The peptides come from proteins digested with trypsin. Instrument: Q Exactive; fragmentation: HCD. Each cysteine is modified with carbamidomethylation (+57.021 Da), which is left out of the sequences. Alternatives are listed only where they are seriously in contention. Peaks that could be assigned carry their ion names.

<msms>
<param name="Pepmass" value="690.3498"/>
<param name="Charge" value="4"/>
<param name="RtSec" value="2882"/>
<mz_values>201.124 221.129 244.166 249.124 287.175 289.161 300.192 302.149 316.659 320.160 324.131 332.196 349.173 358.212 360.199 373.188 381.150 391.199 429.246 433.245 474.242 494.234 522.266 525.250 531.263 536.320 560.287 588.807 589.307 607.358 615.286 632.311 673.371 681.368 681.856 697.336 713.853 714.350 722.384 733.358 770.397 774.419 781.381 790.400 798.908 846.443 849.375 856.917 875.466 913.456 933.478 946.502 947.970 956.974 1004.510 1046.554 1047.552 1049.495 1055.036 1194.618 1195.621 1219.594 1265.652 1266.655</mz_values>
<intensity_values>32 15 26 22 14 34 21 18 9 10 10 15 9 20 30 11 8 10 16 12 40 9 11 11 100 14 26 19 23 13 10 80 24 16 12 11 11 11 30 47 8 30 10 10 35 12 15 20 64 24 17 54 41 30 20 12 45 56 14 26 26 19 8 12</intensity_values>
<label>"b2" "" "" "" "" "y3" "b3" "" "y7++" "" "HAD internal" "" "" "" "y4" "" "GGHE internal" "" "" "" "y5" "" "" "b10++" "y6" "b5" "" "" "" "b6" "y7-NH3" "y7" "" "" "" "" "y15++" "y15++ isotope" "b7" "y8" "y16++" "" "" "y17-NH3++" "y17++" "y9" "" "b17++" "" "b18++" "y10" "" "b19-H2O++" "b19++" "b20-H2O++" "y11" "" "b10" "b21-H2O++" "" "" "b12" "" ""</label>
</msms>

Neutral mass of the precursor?
2757.370 Da, obtained as 4 × (m/z − 1.00728).

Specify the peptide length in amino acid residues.
Number of residues: 28.

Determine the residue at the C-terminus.
That is arginine (R).

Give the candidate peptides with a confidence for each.
TVVVHADPDDLGLGGHELSLTTGNAGGR
Confidence: firm, 99%